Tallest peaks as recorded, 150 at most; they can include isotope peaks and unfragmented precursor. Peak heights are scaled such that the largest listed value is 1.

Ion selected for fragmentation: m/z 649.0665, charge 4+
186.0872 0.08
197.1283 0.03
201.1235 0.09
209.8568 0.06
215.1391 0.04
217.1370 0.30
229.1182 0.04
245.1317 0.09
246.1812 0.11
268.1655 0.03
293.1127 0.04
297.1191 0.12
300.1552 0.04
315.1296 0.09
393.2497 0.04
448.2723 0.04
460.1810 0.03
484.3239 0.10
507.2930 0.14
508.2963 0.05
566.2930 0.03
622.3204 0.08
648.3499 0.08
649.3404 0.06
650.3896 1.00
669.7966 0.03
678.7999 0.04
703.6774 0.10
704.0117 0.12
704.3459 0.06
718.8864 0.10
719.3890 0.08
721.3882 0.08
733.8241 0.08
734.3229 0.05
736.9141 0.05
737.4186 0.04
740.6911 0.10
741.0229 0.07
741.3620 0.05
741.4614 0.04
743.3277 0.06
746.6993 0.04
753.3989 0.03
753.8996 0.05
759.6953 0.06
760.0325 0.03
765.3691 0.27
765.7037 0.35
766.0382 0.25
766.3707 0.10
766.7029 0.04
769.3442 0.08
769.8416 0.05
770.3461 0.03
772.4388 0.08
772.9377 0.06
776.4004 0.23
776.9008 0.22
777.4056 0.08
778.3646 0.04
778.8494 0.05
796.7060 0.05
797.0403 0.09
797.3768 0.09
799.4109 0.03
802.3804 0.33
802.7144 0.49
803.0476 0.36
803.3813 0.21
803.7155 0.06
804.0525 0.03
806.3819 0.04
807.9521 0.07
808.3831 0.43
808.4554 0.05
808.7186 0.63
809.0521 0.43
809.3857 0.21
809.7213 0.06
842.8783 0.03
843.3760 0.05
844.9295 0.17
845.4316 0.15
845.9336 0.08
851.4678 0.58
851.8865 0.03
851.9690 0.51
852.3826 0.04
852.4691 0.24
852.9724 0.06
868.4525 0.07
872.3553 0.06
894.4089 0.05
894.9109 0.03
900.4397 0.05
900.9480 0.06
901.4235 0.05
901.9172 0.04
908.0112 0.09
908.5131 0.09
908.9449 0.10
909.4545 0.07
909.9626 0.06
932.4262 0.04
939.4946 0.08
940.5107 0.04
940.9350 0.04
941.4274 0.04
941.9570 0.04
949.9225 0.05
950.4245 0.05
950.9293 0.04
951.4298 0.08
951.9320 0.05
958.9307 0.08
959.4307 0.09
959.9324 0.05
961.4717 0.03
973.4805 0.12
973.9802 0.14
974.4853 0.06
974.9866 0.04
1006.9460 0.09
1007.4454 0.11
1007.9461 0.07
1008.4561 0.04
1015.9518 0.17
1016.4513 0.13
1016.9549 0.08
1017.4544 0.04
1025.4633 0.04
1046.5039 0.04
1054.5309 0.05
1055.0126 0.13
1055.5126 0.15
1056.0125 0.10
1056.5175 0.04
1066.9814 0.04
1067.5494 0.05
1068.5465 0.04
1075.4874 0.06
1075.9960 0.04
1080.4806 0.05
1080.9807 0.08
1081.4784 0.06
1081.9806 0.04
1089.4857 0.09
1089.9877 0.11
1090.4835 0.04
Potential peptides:
1) AVEGQYEQHN[Deamidated]RNVQAFVDNFVK 80%
2) AVEGQYEQHNRN[Deamidated]VQAFVDNFVK 20%
From protein: Phasin (PHA-granule associated protein) (phaP3, Q0K9Q2)
Location: 101-122
Matched peaks (top candidate):
808.7186	y20+++ isotope
809.0521	y20+++ 2nd isotope
808.3831	y20+++
765.7037	y19+++ isotope
765.3691	y19+++
766.0382	y19+++ 2nd isotope
776.4004	y13++
776.9008	y13++ isotope
809.3857	y20+++ 3rd isotope
844.9295	y14++
845.4316	y14++ isotope
1055.5126	y17++ isotope
973.9802	y16++ isotope
507.2930	y4+
1055.0126	y17++
297.1191	int EGQ-H2O
973.4805	y16++
704.0117	y17+++ isotope
246.1812	y2+
1056.0125	y17++ 2nd isotope
718.8864	y12++
766.3707	y19+++ 3rd isotope
703.6774	y17+++
315.1296	int EGQ
622.3204	y5+
777.4056	y13++ 2nd isotope
845.9336	y14++ 2nd isotope
939.4946	y8+
719.3890	y12++ isotope
721.3882	y6+
868.4525	y7+
974.4853	y16++ 2nd isotope
900.9480	y15-NH3++ isotope
704.3459	y17+++ 2nd isotope
900.4397	y15-NH3++
1067.5494	y9+
508.2963	y4+ isotope
393.2497	y3+
1046.5039	y17-NH3++
300.1552	b3+
1056.5175	y17++ 3rd isotope
974.9866	y16++ 3rd isotope
1068.5465	y9+ isotope
197.1283	y3++

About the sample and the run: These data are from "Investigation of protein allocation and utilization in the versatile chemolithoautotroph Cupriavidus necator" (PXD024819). Organism(s): Cupriavidus necator H16. Recorded for this sample: strain: H16 (DSM 428); genome: GCA_000009285.2; material: whole cells; setting: chemostat steady state; medium: minimal medium, ammonium limitation (fructose carbon source); dilution rate: 0.20 per hour. Protease used: trypsin. Setup: Q Exactive HF, HCD.